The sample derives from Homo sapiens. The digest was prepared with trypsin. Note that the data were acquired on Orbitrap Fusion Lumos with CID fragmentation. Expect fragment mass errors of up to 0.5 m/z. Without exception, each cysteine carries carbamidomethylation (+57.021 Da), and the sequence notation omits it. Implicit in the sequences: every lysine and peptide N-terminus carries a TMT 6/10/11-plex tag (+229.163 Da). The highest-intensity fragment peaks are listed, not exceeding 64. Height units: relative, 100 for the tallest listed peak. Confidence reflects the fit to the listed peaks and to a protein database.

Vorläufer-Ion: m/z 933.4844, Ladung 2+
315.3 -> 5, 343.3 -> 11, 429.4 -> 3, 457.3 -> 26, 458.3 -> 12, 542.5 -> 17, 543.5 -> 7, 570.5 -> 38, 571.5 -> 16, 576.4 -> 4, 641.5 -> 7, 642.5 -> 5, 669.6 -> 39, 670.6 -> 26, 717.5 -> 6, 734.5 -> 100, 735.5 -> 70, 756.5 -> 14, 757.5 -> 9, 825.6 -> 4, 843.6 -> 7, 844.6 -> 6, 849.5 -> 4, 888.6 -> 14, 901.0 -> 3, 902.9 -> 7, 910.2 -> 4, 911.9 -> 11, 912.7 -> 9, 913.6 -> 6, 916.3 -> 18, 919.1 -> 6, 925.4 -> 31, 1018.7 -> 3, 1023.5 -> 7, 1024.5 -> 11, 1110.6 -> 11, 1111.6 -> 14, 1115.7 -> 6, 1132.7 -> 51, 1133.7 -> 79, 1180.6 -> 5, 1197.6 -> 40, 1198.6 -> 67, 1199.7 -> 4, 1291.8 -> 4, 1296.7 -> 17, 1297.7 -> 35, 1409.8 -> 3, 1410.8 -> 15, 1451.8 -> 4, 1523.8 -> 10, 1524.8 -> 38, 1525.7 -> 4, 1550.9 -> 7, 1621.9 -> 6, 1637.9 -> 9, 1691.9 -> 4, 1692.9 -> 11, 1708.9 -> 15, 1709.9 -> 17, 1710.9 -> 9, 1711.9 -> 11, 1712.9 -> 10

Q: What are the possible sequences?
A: LNLVSSSSDGTCVAAR - confident, 99%

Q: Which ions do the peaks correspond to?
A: 315.3 [a1], 343.3 [b1], 429.4 [a2], 457.3 [b2], 542.5 [a3], 570.5 [b3], 571.5 [b3 isotope], 576.4 [y5], 641.5 [a4], 669.6 [b4], 717.5 [y7-NH3], 734.5 [y7], 756.5 [b5], 825.6 [b6-H2O], 843.6 [b6], 849.5 [y8], 925.4 [p-NH3++], 1023.5 [y10], 1110.6 [y11], 1115.7 [b9-NH3], 1132.7 [b9], 1180.6 [y12-NH3], 1197.6 [y12], 1296.7 [y13], 1409.8 [y14], 1523.8 [y15], 1691.9 [b15]